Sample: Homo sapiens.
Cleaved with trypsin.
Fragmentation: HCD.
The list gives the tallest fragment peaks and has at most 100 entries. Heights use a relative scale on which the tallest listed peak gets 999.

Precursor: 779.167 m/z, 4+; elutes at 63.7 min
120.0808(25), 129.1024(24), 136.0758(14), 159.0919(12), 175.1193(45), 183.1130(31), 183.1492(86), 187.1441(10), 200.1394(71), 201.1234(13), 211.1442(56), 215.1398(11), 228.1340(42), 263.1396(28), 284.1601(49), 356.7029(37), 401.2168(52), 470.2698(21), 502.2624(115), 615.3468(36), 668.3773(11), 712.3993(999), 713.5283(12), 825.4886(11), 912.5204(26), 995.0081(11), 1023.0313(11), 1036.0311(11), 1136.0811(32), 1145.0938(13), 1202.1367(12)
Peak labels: 175.12 (y1) | 183.11 (internal-LS-H2O) | 183.15 (internal-IP-CO) | 187.14 (internal-LT-CO) | 200.14 (a2) | 201.12 (internal-LS) | 211.14 (internal-IP) | 215.14 (internal-LT) | 228.13 (b2) | 356.70 (y6^2+) | 401.22 (y3) | 502.26 (y4) | 615.35 (y5) | 712.40 (y6) | 825.49 (y7) | 912.52 (y8) | 1036.03 (b18-H2O^2+) | 1136.08 (b20-H2O^2+) | 1145.09 (b20^2+)
Potential peptides:
1. NLTQDEMQRMSTRVLLATLSIPITPER (confidence 90%)
Molecular formula: C132H229N39O43S2
Bonds covered: 8 of 26
From protein: Eukaryotic translation initiation factor 3 subunit A (EIF3A, Q14152)
Location: 309-335
Taxon: Homo sapiens
Residues whose order the peaks leave open: N1-L2, T3-L19, P25-E26